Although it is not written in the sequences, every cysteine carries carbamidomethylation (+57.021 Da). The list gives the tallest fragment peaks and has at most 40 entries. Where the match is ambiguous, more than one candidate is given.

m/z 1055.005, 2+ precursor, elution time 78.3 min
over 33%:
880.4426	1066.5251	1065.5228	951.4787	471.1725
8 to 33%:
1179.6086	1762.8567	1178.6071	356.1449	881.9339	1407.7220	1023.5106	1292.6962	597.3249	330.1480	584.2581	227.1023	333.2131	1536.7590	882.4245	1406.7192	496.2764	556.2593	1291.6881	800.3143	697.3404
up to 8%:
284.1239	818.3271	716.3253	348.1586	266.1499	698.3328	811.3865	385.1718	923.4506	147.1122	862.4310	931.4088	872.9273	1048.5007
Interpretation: ISM[Oxidation]PEEDLLNAPGETYSVK
Probability: 99%
Formula: C91H145N21O34S
Theoretical neutral mass: 2107.9984 Da
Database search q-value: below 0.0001
Neutral mass: 2107.995 Da
Peak assignments: 147.1122 y1; 227.1023 PE internal; 284.1239 PGE internal; 330.1480 b3-H2O; 333.2131 y3; 348.1586 b3; 356.1449 PEE internal; 385.1718 PGET internal; 471.1725 PEED internal; 496.2764 y4; 584.2581 PEEDL internal; 597.3249 y5; 697.3404 PEEDLL internal; 800.3143 b7-H2O; 818.3271 b7; 862.4310 y8-H2O; 880.4426 y8; 931.4088 b8; 951.4787 y9; 1048.5007 y10-NH3; 1065.5228 y10; 1066.5251 y10 iso1; 1178.6071 y11; 1291.6881 y12; 1406.7192 y13

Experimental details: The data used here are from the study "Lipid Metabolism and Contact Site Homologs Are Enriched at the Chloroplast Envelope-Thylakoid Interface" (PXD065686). The origin of the sample is Lathyrus oleraceus. Recorded for this sample: material: chloroplast membrane fraction; extract: sucrose gradient membrane fraction, in-gel tryptic digest. The digesting enzyme was trypsin. Instrument: Orbitrap Eclipse.